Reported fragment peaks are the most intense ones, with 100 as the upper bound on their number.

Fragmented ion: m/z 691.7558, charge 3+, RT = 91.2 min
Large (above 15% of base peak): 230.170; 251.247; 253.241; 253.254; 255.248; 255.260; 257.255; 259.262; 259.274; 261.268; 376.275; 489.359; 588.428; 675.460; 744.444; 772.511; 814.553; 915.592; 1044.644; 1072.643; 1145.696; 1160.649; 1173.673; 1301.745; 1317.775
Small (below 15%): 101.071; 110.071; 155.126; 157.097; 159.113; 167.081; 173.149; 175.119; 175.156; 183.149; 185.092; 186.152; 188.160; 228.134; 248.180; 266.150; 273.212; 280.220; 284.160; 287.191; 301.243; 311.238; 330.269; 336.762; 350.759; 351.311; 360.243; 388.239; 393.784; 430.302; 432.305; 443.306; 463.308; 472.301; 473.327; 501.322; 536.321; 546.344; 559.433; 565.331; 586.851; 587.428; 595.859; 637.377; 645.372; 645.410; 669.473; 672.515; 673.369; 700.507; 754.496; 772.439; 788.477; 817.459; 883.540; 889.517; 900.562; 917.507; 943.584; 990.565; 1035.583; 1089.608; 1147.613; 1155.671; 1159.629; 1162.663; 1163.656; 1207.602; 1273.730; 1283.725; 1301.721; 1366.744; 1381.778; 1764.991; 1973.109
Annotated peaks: 101.071 = immonium Q, 230.170 = intact tag, 266.150 = internal-PSV-H2O, 284.160 = internal-PSV, 350.759 = b2++, 376.275 = y1, 472.301 = b4++, 489.359 = y2, 559.433 = a1, 587.428 = b1, 588.428 = y3, 672.515 = a2, 675.460 = y4, 700.507 = b2, 754.496 = y5-H2O, 772.511 = y5, 814.553 = b3, 883.540 = y6-NH3, 900.562 = y6, 1044.644 = a5, 1072.643 = b5, 1155.671 = b6-H2O, 1283.725 = b7-H2O, 1301.745 = b7, 1381.778 = b8-NH3
Peptide call: [+229.1629]-K[+229.1629]LNEETQPSVLK[+229.1629] 0.99
Mods: a TMT 6/10/11-plex tag on the N-terminus, a TMT 6/10/11-plex tag on K1 and a TMT 6/10/11-plex tag on K12
Molecular formula: C84[13C]12H164N19[15N]3O27
Monoisotopic mass: 2072.2450 Da
Bond coverage: 11 of 11
Precursor neutral mass: 2072.246 Da
Order not fixed by the main ion series: none

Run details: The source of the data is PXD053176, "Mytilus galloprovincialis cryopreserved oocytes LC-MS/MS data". The material is from Mytilus galloprovincialis. Recorded for this sample: material: oocytes; multiplexed conditions: seawater control, DMSO 1.5 M, ethylene glycol 1.5 M, each cryoprotectant with flash freezing or monitored slow freezing; fraction: 5. Proteins were proteolysed with trypsin. Analysis was carried out on LTQ Orbitrap Elite.